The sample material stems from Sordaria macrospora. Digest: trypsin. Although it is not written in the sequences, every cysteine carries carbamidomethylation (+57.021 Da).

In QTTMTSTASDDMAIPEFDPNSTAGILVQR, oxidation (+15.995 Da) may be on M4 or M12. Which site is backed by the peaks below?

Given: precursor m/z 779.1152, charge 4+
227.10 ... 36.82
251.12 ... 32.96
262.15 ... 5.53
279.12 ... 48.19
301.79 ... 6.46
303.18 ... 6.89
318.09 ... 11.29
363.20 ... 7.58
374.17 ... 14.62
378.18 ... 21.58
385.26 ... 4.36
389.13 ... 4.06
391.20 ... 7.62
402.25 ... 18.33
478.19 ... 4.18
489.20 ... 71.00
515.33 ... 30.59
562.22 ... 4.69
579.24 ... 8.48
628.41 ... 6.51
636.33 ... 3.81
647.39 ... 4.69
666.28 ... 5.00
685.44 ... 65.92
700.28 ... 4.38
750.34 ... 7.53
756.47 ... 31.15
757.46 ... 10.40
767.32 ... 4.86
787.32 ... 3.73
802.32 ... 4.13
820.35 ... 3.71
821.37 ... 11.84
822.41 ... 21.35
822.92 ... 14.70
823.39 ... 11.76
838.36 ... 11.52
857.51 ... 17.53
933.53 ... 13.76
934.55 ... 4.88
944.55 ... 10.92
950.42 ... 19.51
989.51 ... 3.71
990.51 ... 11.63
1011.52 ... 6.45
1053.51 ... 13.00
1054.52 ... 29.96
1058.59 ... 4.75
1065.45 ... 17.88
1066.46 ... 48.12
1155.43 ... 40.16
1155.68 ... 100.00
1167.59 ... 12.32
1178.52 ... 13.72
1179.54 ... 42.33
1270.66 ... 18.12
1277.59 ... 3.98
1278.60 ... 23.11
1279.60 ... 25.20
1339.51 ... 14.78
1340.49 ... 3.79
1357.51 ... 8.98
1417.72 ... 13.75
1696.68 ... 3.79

A modification at M4 accounts for b5 at 579.24, b8 at 838.36 and b11 at 1155.43, whereas one at M12 does not. Assigned site M4: QTTM(ox)TSTASDDMAIPEFDPNSTAGILVQR.

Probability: 0.99
Peak labels: y2 (303.18), int(SDD) (318.09), int(PEF) (374.17), y3 (402.25), b4 (478.19), int(PEFD) (489.20), y4 (515.33), b5-NH3 (562.22), b5 (579.24), y5 (628.41), b6 (666.28), y6 (685.44), y7 (756.47), b7 (767.32), b8-H2O (820.35), b8 (838.36), y8 (857.51), y9 (944.55), y10 (1058.59), b11 (1155.43), y12 (1270.66), b13-H2O (1339.51), b13-NH3 (1340.49), b13 (1357.51), y13 (1417.72), b16 (1696.68)
Likely also present: MFVLDEADEMLSR, 2+, precursor 778.36. Ions: y2 (262.15), b2 (279.12), b3 (378.18), y6 (750.34), y8 (950.42), y9 (1065.45)